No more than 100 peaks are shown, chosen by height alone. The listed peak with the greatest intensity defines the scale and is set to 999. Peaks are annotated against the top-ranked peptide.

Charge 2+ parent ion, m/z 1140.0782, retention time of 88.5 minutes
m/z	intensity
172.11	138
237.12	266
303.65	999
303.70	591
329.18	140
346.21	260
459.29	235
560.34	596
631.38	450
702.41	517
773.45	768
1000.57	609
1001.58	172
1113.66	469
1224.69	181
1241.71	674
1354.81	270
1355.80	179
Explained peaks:
  346.21 y3 +QAK
  459.29 y4 +I
  560.34 y5 +T
  631.38 y6 +A
  702.41 y7 +A
  773.45 y8 +A
  1000.57 y10 +NI
  1113.66 y11 +L
  1241.71 y12 +Q
  1354.81 y13 +L
  329.18 y3-NH3
  1224.69 y12-NH3
  237.12 a2
  1001.58 y10 13C
  1355.80 y13 13C
Hits:
1. TYDDTSNQLQLNIAAATIQAK (99%)
Calculated monoisotopic mass: 2278.1441 Da | Error: -1.0 ppm | Matched intensity: 77% | Protein match: Glucosyltransferase-I (gtfB, P08987) | Protein's organism: Streptococcus mutans | Order not shown by the fragments: T1-Q8, N12-I13, Q19-K21

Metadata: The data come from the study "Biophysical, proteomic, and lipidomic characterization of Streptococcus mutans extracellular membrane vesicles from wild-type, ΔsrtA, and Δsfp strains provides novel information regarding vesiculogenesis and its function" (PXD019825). Material from Streptococcus mutans serotype C was analysed. Experimental condition: material: cytoplasmic membrane; medium: Terleckyj defined medium; genotype: wild type. The enzyme used for digestion was trypsin. The experiment used Q Exactive HF as its mass spectrometer.